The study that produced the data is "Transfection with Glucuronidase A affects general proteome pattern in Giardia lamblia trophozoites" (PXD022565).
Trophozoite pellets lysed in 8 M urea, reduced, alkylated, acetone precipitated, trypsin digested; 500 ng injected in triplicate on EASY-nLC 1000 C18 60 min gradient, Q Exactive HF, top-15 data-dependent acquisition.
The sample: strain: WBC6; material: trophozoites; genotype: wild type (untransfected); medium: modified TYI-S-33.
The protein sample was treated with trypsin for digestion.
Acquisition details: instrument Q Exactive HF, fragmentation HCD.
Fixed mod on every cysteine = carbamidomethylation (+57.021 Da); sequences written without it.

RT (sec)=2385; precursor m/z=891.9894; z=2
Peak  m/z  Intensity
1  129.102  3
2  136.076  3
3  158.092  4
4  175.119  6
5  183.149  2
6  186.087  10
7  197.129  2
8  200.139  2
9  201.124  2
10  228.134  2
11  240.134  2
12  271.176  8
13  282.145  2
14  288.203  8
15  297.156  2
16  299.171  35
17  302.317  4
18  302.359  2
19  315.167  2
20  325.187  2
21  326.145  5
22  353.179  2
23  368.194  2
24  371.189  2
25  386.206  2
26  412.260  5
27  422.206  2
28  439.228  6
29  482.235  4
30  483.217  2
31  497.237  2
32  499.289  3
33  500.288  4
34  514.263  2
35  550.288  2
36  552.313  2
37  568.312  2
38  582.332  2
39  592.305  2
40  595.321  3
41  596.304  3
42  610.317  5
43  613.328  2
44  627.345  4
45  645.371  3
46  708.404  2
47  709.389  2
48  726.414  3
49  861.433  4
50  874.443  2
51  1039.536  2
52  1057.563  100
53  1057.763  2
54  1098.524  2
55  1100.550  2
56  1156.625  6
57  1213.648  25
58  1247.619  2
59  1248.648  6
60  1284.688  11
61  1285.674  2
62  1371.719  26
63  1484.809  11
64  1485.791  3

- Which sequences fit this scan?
  NALLSAGVPVSEANSVVR - almost certain, 99%

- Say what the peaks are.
  * 175.119 = y1
* 645.371 = y6
* 861.433 = y8
* 1057.563 = y10
* 1156.625 = y11
* 1213.648 = y12
* 1284.688 = y13
* 1371.719 = y14
* 1484.809 = y15
* 186.087 = b2
* 299.171 = b3
* 412.260 = b4
* 499.289 = b5
* 627.345 = b7
* 726.414 = b8
* 1039.536 = y10-H2O
* 282.145 = b3-NH3
* 552.313 = b6-H2O
* 610.317 = b7-NH3
* 708.404 = b8-H2O
* 709.389 = b8-NH3
* 158.092 = a2
* 271.176 = a3
* 197.129 = int. VP
* 201.124 = int. LS
* 228.134 = int. AGV
* 315.167 = int. SAGV
* 325.187 = int. AGVP

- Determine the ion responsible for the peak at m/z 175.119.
  The annotation at m/z 175.119 is y1, which stands for the last residue (R), charge 1+.

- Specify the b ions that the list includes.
  b2, b3, b4, b5, b7 and b8.